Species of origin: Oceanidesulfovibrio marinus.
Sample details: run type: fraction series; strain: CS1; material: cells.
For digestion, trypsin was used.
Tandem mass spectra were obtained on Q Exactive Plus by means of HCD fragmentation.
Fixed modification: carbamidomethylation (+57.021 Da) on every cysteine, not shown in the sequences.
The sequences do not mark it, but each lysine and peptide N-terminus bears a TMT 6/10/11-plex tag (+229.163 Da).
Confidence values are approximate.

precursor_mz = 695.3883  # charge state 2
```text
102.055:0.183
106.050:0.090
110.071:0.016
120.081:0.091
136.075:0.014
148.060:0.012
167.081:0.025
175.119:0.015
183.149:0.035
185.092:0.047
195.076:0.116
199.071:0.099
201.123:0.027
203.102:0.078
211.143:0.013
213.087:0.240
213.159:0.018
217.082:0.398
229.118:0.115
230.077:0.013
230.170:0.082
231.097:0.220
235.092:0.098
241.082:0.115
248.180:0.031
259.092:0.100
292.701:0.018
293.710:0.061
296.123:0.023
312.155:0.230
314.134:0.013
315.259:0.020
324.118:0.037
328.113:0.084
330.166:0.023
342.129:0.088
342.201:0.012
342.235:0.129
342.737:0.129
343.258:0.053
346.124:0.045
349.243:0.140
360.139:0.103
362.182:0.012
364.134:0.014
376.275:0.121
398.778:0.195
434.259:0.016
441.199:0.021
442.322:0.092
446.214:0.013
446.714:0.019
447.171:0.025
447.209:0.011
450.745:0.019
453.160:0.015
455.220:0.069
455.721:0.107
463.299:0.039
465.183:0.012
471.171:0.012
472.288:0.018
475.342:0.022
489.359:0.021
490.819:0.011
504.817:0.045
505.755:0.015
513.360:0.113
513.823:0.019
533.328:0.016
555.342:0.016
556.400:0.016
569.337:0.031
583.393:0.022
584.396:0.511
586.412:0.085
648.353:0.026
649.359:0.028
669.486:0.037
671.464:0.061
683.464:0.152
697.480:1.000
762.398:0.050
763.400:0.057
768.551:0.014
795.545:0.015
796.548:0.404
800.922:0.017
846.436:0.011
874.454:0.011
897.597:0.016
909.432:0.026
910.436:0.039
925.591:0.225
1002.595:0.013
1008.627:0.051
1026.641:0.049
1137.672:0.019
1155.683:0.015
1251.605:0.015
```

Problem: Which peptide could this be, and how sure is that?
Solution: LVAAIVETEES
ID confidence: 99%

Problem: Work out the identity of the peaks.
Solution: y_1 (106.050), y_2 (235.092), y_3 (364.134), y_4 (465.183), b_1 (343.258), b_2 (442.322), b_3 (513.360), b_4 (584.396), b_5 (697.480), b_6 (796.548), b_7 (925.591), b_8 (1026.641), b_9 (1155.683), y_2-H2O (217.082), y_3-H2O (346.124), y_4-H2O (447.171), b_8-H2O (1008.627), b_9-H2O (1137.672), a_1 (315.259), a_4 (556.400), a_5 (669.486), a_6 (768.551), a_7 (897.597), int VE-CO (201.123), int ET-CO (203.102), int ET-H2O (213.087), int IV (213.159), int VE (229.118), int ET (231.097), int EE-H2O (241.082), int EE (259.092), int VET-H2O (312.155), int VET (330.166), int ETE-H2O (342.129), int IVE (342.201), int ETE (360.139), E immonium (102.055), tag ion (230.170)
Looks chimeric with: GFVDNM(ox)VAGGGFPPIK, charge 3, m/z 694.05; its peaks: y_1 (376.275), b_2 (434.259), y_2 (489.359), b_3 (533.328), y_3 (586.412), b_4 (648.353), y_4 (683.464), b_5 (762.398), b_6 (909.432)